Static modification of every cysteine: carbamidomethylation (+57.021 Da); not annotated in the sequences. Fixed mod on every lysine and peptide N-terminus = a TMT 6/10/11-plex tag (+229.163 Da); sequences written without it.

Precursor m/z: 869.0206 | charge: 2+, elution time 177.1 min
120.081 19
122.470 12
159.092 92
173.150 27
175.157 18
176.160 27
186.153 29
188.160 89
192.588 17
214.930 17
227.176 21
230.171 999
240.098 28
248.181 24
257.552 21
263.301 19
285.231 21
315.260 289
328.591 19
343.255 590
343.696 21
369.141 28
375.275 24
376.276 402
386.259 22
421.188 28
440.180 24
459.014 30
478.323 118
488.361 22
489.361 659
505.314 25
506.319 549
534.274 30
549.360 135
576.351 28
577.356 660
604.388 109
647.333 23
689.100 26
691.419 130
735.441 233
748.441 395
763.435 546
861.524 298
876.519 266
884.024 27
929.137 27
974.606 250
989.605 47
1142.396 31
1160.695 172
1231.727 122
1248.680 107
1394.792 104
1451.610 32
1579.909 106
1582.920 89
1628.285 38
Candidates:
  LYAWLLGSDIK 99%
Modified residues: only the fixed ones
Monoisotopic mass: 1736.0278 Da
Error: -0.7 ppm
Share of listed intensity explained: 88%
Bonds covered: 10 of 10
Species: Homo sapiens
Observed mass: 1736.027 Da
Order not shown by the fragments: none
Identified fragments: imm W = 159.092; LL internal = 227.176; tag ion = 230.171; a1 = 315.260; b1 = 343.255; y1 = 376.276; YAW internal = 421.188; a2 = 478.323; y2 = 489.361; b2 = 506.319; YAWL internal = 534.274; a3 = 549.360; b3 = 577.356; y3 = 604.388; y4 = 691.419; a4 = 735.441; y5 = 748.441; b4 = 763.435; y6 = 861.524; b5 = 876.519; y7 = 974.606; b6 = 989.605; y8 = 1160.695; y9 = 1231.727; b9 = 1248.680; y10 = 1394.792

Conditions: Sample organism: Homo sapiens. Proteins were subjected to digestion with trypsin. MS2 spectra: HCD, acquired on Q Exactive.